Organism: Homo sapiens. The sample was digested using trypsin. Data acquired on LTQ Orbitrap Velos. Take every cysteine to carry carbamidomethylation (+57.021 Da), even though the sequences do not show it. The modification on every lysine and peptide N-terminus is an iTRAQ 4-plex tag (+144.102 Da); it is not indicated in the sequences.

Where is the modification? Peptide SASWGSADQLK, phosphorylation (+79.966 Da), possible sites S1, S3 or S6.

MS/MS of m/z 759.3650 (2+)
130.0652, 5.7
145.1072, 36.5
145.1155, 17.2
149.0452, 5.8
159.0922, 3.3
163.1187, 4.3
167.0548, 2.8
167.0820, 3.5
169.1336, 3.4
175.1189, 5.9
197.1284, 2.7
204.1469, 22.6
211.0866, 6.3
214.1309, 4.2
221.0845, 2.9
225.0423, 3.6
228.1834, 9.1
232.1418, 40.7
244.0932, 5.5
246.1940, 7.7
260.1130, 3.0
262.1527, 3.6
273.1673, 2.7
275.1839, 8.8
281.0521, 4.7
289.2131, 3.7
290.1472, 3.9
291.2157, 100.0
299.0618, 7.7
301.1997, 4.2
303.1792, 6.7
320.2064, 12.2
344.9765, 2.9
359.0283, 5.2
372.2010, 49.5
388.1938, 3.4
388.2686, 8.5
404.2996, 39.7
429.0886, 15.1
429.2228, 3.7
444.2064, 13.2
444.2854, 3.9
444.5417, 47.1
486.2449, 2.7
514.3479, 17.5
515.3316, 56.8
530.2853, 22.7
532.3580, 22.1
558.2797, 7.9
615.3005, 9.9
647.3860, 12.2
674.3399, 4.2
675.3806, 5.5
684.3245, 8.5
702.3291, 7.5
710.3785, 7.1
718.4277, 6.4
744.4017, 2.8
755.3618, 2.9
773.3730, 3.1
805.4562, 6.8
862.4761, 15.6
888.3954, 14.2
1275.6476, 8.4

Ion evidence (b1+ at 232.1418 and b2+ at 303.1792) fits S3, not S1. Take y6+ at 805.4562 and y7+ at 862.4761: this evidence fits S3 and not S6. The modification is located at S3, i.e. SAS(ph)WGSADQLK.

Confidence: very high
Peak annotations: imm. W 159.0922; a1+ 204.1469; b1+ 232.1418; DQ internal 244.0932; a2+ 275.1839; y1+ 291.2157; b2+ 303.1792; b3-H3PO4+ 372.2010; y2+ 404.2996; y3-H2O+ 514.3479; y3-NH3+ 515.3316; y3+ 532.3580; b4-H3PO4+ 558.2797; b5-H3PO4+ 615.3005; y4+ 647.3860; b6-H3PO4+ 702.3291; p-H3PO4++ 710.3785; y5+ 718.4277; b7-H3PO4+ 773.3730; y6+ 805.4562; y7+ 862.4761; b8-H3PO4+ 888.3954